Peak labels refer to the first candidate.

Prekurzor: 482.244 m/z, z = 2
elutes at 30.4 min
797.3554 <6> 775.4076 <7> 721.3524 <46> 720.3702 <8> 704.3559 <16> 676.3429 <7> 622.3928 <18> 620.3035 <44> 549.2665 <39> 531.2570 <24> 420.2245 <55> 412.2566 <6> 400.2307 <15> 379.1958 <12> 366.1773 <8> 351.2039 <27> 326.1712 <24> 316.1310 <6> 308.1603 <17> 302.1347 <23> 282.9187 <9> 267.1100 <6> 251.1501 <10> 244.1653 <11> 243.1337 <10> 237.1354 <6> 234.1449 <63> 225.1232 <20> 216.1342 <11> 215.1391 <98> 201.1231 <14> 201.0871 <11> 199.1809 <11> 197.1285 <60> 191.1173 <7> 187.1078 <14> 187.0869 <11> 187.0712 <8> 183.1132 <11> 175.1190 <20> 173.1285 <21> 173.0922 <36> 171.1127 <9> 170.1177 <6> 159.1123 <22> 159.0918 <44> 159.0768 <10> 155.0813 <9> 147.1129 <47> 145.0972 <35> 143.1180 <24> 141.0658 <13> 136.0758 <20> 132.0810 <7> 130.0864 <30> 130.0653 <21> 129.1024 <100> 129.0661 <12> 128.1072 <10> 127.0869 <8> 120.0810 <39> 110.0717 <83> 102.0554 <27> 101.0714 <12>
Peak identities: y1+ +K 147.1129, y2+ +S 234.1449, y3+ +W 420.2245, y4+ +E 549.2665, y5+ +A 620.3035, y6+ +T 721.3524, b2+ +EL 243.1337, y1-H2O+ 129.1024, y1-NH3+ 130.0864, y2-H2O+ 216.1342, y4-H2O+ 531.2570, b2-H2O+ 225.1232, b3-H2O+ 326.1712, a1+ 102.0554, a2+ 215.1391, internal-TAE 302.1347, Imm-W 159.0918
Interpretation: ELTAEWSK (99%)
Modifications: none; Matched intensity: 48%; Cleavages seen: 6 of 7; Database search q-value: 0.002; From protein: 26S proteasome non-ATPase regulatory subunit 8 (Rpn12, Q9V436); Protein positions: 10-17; Precursor neutral mass: 962.473 Da

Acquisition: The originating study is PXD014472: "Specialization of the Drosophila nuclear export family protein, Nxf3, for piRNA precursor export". The analysed material came from Drosophila melanogaster. Experimental condition: strain: w1118; material: ovary; genotype: wild type (control); time: 3-5 days old; treatment: Nxf3 immunoprecipitation; extract: anti-Nxf3 immunoprecipitate, on-bead trypsin digest. Protein digestion was performed with trypsin. Mass spectrometer Q Exactive HF, fragmentation HCD.